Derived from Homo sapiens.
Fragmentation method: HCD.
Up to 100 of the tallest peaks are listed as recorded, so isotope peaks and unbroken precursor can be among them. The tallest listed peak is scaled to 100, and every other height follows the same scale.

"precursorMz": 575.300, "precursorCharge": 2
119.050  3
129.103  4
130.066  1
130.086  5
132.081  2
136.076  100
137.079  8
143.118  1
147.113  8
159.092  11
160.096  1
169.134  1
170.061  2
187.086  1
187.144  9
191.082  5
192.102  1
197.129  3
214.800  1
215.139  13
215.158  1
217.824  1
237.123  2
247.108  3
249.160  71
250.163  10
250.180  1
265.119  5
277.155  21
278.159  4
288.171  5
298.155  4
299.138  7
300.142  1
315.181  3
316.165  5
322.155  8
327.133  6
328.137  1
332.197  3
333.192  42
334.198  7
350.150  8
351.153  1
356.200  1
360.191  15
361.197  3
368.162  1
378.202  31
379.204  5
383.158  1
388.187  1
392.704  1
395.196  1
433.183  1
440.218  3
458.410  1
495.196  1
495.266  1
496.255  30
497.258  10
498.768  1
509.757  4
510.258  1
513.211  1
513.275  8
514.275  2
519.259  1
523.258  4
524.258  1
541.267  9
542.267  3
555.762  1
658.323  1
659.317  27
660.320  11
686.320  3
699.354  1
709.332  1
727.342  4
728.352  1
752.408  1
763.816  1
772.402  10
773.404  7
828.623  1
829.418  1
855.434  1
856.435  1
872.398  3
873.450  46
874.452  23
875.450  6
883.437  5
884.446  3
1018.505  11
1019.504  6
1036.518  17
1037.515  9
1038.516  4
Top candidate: IYTLYYWK [probable, 90%]
Mods: none | Elemental formula: C60H80N10O13 | Theoretical neutral mass: 1148.5906 Da | Intensity explained: 89% | Cleavages seen: 7 of 7 | Protein match: Tissue factor (F3, P13726) | Protein positions: 184-191 | Species: Homo sapiens | Order taken from the database: none
Peak labels:
mz,ion
129.103,y1-H2O
130.086,y1-NH3
136.076,Y immonium
137.079,Y immonium+i
147.113,y1
159.092,W immonium
160.096,W immonium+i
187.144,int(TL-CO)
197.129,int(TL-H2O)
215.139,int(TL)
237.123,int(YT-CO)
247.108,int(YT-H2O)
249.160,a2
250.163,a2+i
265.119,int(YT)
277.155,b2
278.159,b2+i
299.138,int(YY-CO)
300.142,int(YY-CO)+i
315.181,y2-H2O
316.165,y2-NH3
322.155,int(YW-CO)
327.133,int(YY)
328.137,int(YY)+i
333.192,y2
334.198,y2+i
350.150,int(YW)
351.153,int(YW)+i
360.191,b3-H2O
361.197,b3-H2O+i
378.202,b3
379.204,b3+i
440.218,int(LYY)
496.255,y3
497.258,y3+i
509.757,y7-H2O(2+)
510.258,y7-H2O(2+)+i
513.211,int(YYW)
541.267,int(YTLY)
542.267,int(YTLY)+i
659.317,y4
660.320,y4+i
772.402,y5
773.404,y5+i
855.434,y6-H2O
856.435,y6-H2O+i
873.450,y6
874.452,y6+i
875.450,y6+2i
1018.505,y7-H2O
1019.504,y7-H2O+i
1036.518,y7
1037.515,y7+i
1038.516,y7+2i